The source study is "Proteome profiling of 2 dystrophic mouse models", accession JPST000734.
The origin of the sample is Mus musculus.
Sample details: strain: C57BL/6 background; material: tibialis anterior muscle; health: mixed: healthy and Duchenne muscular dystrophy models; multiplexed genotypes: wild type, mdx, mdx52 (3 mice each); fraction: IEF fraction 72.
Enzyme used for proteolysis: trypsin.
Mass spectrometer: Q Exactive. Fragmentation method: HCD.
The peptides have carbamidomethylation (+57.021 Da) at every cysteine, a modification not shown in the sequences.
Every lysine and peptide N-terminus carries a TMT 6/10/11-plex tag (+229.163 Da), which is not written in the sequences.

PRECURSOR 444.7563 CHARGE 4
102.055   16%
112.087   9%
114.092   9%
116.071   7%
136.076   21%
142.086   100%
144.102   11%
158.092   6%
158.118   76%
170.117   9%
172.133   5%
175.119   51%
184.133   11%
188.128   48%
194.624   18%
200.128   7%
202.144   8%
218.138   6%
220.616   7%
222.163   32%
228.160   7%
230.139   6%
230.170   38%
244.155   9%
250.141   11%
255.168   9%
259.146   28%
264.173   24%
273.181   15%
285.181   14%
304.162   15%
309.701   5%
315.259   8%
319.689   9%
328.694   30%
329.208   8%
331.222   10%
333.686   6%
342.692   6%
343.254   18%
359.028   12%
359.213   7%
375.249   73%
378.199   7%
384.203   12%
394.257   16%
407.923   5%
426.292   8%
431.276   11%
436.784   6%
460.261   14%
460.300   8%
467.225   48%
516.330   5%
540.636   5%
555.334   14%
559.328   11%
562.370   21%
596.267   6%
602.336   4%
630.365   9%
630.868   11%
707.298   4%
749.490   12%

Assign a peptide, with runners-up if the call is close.
ETVVKEDEGRR
Chance of being right: 0.99

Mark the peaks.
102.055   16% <E immonium>
112.087   9% <R-17 immonium>
114.092   9% <?>
116.071   7% <?>
136.076   21% <?>
142.086   100% <?>
144.102   11% <?>
158.092   6% <y(1)-17>
158.118   76% <?>
170.117   9% <?>
172.133   5% <?>
175.119   51% <y(1)>
184.133   11% <?>
188.128   48% <?>
194.624   18% <y(3)(2+)>
200.128   7% <?>
202.144   8% <?>
218.138   6% <?>
220.616   7% <?>
222.163   32% <?>
228.160   7% <?>
230.139   6% <?>
230.170   38% <cleaved tag>
244.155   9% <?>
250.141   11% <y(4)-18(2+)>
255.168   9% <?>
259.146   28% <y(4)(2+)>
264.173   24% <?>
273.181   15% <?>
285.181   14% <?>
304.162   15% <?>
309.701   5% <?>
315.259   8% <?>
319.689   9% <?>
328.694   30% <?>
329.208   8% <?>
331.222   10% <y(2)>
333.686   6% <?>
342.692   6% <?>
343.254   18% <?>
359.028   12% <?>
359.213   7% <b(1)>
375.249   73% <?>
378.199   7% <?>
384.203   12% <?>
394.257   16% <?>
407.923   5% <?>
426.292   8% <?>
431.276   11% <?>
436.784   6% <?>
460.261   14% <b(2)>
460.300   8% <?>
467.225   48% <?>
516.330   5% <?>
540.636   5% <?>
555.334   14% <?>
559.328   11% <b(3)>
562.370   21% <?>
596.267   6% <?>
602.336   4% <?>
630.365   9% <b(7)(2+)>
630.868   11% <b(7)(2+) iso1>
707.298   4% <?>
749.490   12% <?>

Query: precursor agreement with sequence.
Compared with the calculated m/z (444.7559), the error amounts to +1.0 ppm.